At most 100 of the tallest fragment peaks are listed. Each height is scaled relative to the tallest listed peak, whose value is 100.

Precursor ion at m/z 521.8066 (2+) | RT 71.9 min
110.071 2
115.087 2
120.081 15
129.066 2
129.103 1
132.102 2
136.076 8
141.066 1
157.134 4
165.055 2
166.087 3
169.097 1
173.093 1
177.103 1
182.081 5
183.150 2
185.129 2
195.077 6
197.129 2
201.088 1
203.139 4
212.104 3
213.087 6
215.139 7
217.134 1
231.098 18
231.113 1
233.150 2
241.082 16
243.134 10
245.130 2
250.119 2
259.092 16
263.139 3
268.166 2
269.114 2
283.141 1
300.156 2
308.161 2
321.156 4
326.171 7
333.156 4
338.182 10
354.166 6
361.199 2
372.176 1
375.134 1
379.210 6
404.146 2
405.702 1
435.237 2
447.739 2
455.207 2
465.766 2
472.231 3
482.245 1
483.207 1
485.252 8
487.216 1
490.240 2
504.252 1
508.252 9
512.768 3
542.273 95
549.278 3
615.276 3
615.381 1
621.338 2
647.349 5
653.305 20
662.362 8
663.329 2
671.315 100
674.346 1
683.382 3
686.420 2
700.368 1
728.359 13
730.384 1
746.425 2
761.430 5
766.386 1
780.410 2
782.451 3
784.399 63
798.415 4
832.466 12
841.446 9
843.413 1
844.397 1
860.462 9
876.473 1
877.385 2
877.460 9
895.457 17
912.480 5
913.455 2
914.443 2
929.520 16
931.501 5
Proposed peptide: LPAVLNPRY
Probability correct: 90%
PTMs: none
Elemental formula: C49H79N13O12
Monoisotopic mass: 1041.5971 Da
Precursor mass error: +1.5 ppm
Bonds covered: 8 of 8
Species: Homo sapiens
Precursor neutral mass: 1041.599 Da
Residues the ladder does not order: none
Fragment assignments:
929.52,y_8
832.47,y_7
338.18,y_2
136.08,imm(Y)
662.36,y_5
761.43,y_6
182.08,y_1
321.16,y_2-17
549.28,y_4
435.24,y_3
183.15,a_2
Looks chimeric with: EEIEGFRY, 2+, precursor 521.75. Ions: b_2 259.09, b_3 372.18, y_3 485.25, y_4 542.27, y_5 671.32, y_6 784.40

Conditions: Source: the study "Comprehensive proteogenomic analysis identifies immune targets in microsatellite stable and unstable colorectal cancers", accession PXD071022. Sample organism: Homo sapiens. The sample: material: primary tumor tissue (sigmoid colon); clinical group: colon adenocarcinoma; extract: HLA class I peptides (W6/32 immunoprecipitation). No protease digestion was performed before the peptides were measured. The data come from Orbitrap Ascend.